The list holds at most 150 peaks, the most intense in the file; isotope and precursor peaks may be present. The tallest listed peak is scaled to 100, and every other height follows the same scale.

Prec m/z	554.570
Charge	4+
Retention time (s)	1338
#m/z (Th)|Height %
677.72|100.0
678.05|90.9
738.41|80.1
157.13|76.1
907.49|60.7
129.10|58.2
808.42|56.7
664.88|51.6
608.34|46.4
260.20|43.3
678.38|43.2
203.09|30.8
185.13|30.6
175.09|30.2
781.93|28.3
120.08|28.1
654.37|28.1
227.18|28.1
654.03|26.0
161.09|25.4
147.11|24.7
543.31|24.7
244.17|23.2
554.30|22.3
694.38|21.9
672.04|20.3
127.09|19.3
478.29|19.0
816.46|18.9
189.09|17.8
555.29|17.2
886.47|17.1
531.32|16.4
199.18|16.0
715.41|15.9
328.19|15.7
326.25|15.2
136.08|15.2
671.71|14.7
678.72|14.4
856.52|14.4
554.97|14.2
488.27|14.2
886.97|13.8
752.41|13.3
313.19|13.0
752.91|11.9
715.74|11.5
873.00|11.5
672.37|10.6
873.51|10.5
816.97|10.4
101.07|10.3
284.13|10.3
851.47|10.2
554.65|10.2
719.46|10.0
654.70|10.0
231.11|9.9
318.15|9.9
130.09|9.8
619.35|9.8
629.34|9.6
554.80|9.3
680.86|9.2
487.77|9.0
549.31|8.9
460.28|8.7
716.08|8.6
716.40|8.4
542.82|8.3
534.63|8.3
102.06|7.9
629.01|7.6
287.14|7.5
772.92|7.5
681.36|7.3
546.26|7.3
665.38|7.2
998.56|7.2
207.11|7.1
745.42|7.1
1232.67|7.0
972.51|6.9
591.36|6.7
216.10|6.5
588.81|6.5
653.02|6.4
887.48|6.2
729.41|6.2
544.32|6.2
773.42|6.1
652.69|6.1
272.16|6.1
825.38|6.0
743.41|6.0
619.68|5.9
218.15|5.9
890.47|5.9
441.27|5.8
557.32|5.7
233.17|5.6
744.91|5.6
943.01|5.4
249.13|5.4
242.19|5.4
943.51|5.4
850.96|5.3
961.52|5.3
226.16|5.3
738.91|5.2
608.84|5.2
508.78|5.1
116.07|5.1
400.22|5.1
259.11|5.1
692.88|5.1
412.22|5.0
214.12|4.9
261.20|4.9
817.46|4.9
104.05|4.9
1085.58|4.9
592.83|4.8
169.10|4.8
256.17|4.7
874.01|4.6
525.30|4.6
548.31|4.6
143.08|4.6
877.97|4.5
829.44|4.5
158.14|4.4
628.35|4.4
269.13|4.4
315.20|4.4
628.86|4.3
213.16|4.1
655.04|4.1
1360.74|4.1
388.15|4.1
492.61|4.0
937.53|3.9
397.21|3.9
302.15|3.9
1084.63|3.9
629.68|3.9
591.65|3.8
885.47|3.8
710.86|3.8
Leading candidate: ALASQIKFERTDAIKPADLK [99%]
PTMs: none | Chemical formula: C99H167N27O30 | Calculated mass: 2214.2372 Da | Explained intensity: 41% | Bond coverage: 11 of 19 | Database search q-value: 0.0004 | Protein's organism: Methanococcus maripaludis | Observed mass: 2214.251 Da | Residues whose order the peaks leave open: S4-Q5, F8-D12, A13-I14, P16-D18
What each peak is: 101.07 = Q immonium | 102.06 = E immonium | 120.08 = F immonium | 129.10 = y_1-H2O | 130.09 = y_1-NH3 | 147.11 = y_1 | 157.13 = a_2 | 158.14 = a_2 iso1 | 185.13 = b_2 | 242.19 = y_2-H2O | 256.17 = b_3 | 260.20 = y_2 | 261.20 = y_2 iso1 | 272.16 = y_5++ | 284.13 = int. PAD | 397.21 = int. PADL | 400.22 = int. LASQ | 412.22 = int. KPAD | 525.30 = y_5-H2O | 543.31 = y_5 | 544.32 = y_5 iso1 | 652.69 = b_18+++ | 653.02 = b_18+++ iso1 | 654.03 = y_17+++ | 654.37 = y_17+++ iso1 | 654.70 = y_17+++ iso2 | 655.04 = y_17+++ iso3 | 677.72 = y_18+++ | 678.05 = y_18+++ iso1 | 678.38 = y_18+++ iso2 | 678.72 = y_18+++ iso3 | 680.86 = b_12++ | 681.36 = b_12++ iso1 | 715.41 = y_19+++ | 715.74 = y_19+++ iso1 | 716.08 = y_19+++ iso2 | 743.41 = y_13-H2O++ | 752.41 = y_13++ | 752.91 = y_13++ iso1 | 772.92 = b_14++ | 773.42 = b_14++ iso1 | 816.46 = y_14++ | 816.97 = y_14++ iso1 | 873.00 = y_15++ | 873.51 = y_15++ iso1 | 874.01 = y_15++ iso2 | 1360.74 = b_12
Probably mixed in: AMVNYALEAK [z=2] - 203.09 = b_2 | 218.15 = y_2 | 302.15 = b_3 | 460.28 = y_4 | 531.32 = y_5 | 694.38 = y_6 | 808.42 = y_7 | 907.49 = y_8

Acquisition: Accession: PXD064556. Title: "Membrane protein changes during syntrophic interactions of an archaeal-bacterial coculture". Species listed for the study: Nitratidesulfovibrio vulgaris str. Hildenborough and Methanococcus maripaludis S2. Sample details: treatment: monoculture; material: whole cells; medium: CCMA medium, anaerobic, 37 °C; time: stationary phase. The peptides result from digestion with trypsin. The fragmentation method was HCD, and the measurements were made on Orbitrap Exploris 480.